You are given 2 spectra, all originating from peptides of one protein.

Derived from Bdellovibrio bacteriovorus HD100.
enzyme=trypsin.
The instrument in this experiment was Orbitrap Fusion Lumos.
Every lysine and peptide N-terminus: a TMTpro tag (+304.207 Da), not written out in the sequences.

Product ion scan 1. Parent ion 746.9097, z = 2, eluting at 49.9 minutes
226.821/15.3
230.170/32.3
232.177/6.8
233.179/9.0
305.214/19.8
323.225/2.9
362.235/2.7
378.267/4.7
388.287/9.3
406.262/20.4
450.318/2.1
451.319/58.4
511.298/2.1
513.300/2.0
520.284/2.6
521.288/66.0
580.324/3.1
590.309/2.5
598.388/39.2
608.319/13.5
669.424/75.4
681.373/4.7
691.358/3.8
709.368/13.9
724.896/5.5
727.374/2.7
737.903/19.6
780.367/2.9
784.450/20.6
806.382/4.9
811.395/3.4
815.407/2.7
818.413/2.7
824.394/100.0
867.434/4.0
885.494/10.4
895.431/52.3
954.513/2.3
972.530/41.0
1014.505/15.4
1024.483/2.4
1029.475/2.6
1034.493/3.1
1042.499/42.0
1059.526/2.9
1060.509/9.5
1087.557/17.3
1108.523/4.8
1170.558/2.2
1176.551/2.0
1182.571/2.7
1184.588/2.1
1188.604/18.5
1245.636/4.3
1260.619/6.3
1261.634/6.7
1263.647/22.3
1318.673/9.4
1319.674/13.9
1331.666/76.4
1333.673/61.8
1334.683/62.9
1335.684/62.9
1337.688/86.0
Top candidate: TDSTDAFK
Estimated confidence: confident, 99%
Peak assignments: 305.214 -> whole tag; 378.267 -> a1+; 406.262 -> b1+; 451.319 -> y1+; 521.288 -> b2+; 580.324 -> a3+; 590.309 -> b3-H2O+; 598.388 -> y2+; 608.319 -> b3+; 669.424 -> y3+; 681.373 -> a4+; 691.358 -> b4-H2O+; 709.368 -> b4+; 737.903 -> parent-H2O++; 784.450 -> y4+; 806.382 -> b5-H2O+; 824.394 -> b5+; 867.434 -> a6+; 885.494 -> y5+; 895.431 -> b6+; 954.513 -> y6-H2O+; 972.530 -> y6+; 1014.505 -> a7+; 1024.483 -> b7-H2O+; 1042.499 -> b7+; 1087.557 -> y7+

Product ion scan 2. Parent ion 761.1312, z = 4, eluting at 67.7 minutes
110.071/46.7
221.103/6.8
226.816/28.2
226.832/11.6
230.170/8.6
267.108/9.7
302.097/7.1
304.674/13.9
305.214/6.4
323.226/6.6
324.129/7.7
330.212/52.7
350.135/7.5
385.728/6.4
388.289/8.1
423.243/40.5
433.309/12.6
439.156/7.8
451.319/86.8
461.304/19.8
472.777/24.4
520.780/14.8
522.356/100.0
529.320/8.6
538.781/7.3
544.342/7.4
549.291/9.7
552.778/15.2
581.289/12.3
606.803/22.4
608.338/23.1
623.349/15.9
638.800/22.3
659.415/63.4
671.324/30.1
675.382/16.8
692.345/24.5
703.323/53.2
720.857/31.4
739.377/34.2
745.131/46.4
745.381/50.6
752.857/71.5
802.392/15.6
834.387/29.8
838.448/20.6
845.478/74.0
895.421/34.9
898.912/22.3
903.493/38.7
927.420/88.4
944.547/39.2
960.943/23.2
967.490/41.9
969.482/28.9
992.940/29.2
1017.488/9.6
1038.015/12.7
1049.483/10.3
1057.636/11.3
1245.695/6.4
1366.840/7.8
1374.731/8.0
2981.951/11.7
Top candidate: GVM[+15.9949]MVEHGDEVYEGMIVGEHAK
Estimated confidence: confident, 99%
Peak assignments: 110.071 -> H immonium; 267.108 -> int. EH; 302.097 -> int. GDE; 305.214 -> whole tag; 324.129 -> int. EHG; 330.212 -> y3++; 350.135 -> int. YEG; 385.728 -> y4-H2O++; 423.243 -> y5++; 433.309 -> a2+; 439.156 -> int. EHGD; 451.319 -> y1+; 461.304 -> b2+; 472.777 -> y6++; 522.356 -> y2+; 529.320 -> y7++; 544.342 -> b3-CH4SO+; 552.778 -> b7++; 581.289 -> b8++; 608.338 -> b3+; 623.349 -> y9++; 638.800 -> b9++; 659.415 -> y3+; 675.382 -> b4-CH4SO+; 692.345 -> y16+++; 703.323 -> b10++; 739.377 -> b4+; 745.131 -> parent-CH4SO++++; 745.381 -> parent-CH4SO++++ isotope; 752.857 -> b11++; 834.387 -> b12++; 838.448 -> b5+; 845.478 -> y5+; 898.912 -> b13++; 903.493 -> b6-CH4SO+; 927.420 -> b14++; 944.547 -> y6+; 967.490 -> b6+; 969.482 -> y15++; 992.940 -> b15++; 1038.015 -> y16++; 1049.483 -> b16++; 1057.636 -> y7+; 1245.695 -> y9+; 1374.731 -> y10+

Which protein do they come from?
Large ribosomal subunit assembly factor BipA (typA, Q6MRF0).

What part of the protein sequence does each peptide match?
TDSTDAFK (352-359), GVMMVEHGDEVYEGMIVGEHAK (509-530).

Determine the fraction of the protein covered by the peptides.
30/604 residues (5%).